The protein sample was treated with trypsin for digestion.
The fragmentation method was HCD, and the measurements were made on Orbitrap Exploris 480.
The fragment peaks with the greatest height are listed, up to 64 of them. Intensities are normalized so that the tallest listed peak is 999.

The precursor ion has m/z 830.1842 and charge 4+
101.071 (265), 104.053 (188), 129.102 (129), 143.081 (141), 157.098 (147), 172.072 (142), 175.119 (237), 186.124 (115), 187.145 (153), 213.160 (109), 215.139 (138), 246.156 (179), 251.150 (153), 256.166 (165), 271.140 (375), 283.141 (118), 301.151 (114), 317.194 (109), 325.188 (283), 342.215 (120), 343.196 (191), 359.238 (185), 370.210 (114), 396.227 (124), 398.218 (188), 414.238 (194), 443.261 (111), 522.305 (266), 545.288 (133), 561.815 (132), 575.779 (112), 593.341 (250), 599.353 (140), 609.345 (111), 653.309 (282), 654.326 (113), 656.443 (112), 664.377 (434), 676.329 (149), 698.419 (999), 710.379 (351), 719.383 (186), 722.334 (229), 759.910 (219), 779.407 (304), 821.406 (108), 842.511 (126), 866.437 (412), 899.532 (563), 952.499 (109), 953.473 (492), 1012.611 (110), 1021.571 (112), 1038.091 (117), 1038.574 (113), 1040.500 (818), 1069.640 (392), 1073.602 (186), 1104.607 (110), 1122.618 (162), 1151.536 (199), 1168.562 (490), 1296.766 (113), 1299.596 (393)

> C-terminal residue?
It is arginine (R).

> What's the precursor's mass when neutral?
3316.708 Da, i.e. (m/z − 1.00728) × 4.

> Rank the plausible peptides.
AALSAGKVPPETIDSVIVGNVMQSSSDAAYLAR - high

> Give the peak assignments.
101.071 = Imm-Q | 104.053 = Imm-M | 129.102 = VG-28 internal | 143.081 = b2 | 157.098 = VG internal | 172.072 = GN internal | 175.119 = y1 | 186.124 = GK internal | 213.160 = VI internal | 246.156 = y2 | 256.166 = b3 | 271.140 = VGN internal | 325.188 = b4-18 | 342.215 = y3-17 | 343.196 = b4 | 359.238 = y3 | 370.210 = VGNV internal | 396.227 = b5-18 | 414.238 = b5 | 522.305 = y4 | 561.815 = b12(2+) | 575.779 = y11-18(2+) | 593.341 = y5 | 599.353 = b7 | 609.345 = b13-18(2+) | 664.377 = y6 | 698.419 = b8 | 710.379 = b15-18(2+) | 719.383 = b15(2+) | 759.910 = b16-18(2+) | 779.407 = y7 | 866.437 = y8 | 953.473 = y9 | 1021.571 = b11 | 1040.500 = y10 | 1104.607 = b12-18 | 1122.618 = b12 | 1151.536 = y11-17 | 1168.562 = y11 | 1299.596 = y12
Probable co-eluting peptide: LTQAAVETHLQNLGLGGELLLAAR (3+, m/z 830.13): 215.139 = b2 | 317.194 = y3 | 656.443 = y6 | 842.511 = y8 | 899.532 = y9 | 1012.611 = y10 | 1069.640 = y11 | 1296.766 = y13